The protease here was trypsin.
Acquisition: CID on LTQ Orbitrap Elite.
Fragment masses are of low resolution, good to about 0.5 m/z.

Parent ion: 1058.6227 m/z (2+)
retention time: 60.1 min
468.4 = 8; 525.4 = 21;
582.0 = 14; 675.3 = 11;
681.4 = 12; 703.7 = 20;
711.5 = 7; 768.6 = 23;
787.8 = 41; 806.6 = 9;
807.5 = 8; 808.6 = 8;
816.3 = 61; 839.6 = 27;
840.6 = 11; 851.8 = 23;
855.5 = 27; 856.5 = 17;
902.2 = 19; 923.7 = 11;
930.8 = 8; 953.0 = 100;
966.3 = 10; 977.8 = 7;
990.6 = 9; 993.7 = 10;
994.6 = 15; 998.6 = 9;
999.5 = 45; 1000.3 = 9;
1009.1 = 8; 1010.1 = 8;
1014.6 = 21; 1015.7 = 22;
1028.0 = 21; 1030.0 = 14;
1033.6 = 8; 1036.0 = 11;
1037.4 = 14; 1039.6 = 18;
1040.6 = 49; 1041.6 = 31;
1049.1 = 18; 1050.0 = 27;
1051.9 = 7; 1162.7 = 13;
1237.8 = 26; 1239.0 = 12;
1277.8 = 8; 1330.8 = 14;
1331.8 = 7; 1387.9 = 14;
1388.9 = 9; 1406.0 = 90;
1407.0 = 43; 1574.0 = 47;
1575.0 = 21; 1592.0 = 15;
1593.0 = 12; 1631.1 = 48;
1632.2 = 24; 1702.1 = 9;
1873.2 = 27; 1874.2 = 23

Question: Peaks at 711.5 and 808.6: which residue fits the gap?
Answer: gap=97.1; residue=proline (P); residue mass=97.1

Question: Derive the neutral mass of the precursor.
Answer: That works out to 2115.231 Da: (m/z − 1.00728) × 2.

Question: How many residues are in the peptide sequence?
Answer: Number of residues: 21.

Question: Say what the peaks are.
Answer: 681.4 y6 | 768.6 y7 +S | 839.6 y8 +A | 1051.9 y10 +VL | 1237.8 y11 +W | 1406.0 y13 +PA | 703.7 y13++ | 1574.0 y15 +PA | 787.8 y15++ | 1631.1 y16 +G | 816.3 y16++ | 1702.1 y17 +A | 851.8 y17++ | 902.2 y18++ +T | 953.0 y19++ +T | 1009.1 y20++ +L | 711.5 b8 | 808.6 b9 +P | 1277.8 b13 | 1592.0 b16 +ASR | 1873.2 b19 +PAL | 468.4 b5-H2O | 1330.8 b14-H2O | 525.4 b6-H2O or y5 | 1050.0 precursor-H2O++ | 840.6 y8 iso1 | 1239.0 y11 iso1 | 1407.0 y13 iso1 | 1593.0 b16 iso1 | 1632.2 y16 iso1 | 1874.2 b19 iso1

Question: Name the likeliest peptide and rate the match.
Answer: {"VLTTAGPAPAWVLASRPALPK": 0.99}

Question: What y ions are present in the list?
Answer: y6, y7, y8, y10, y11, y13, y15, y16, y17, y18, y19 and y20.

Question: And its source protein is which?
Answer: Phosphonate ABC transporter substrate-binding protein (BAE27_09525, A0A1E7YLP0), residues 458 to 478.

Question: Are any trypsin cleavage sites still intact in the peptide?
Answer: Missed cleavages: none.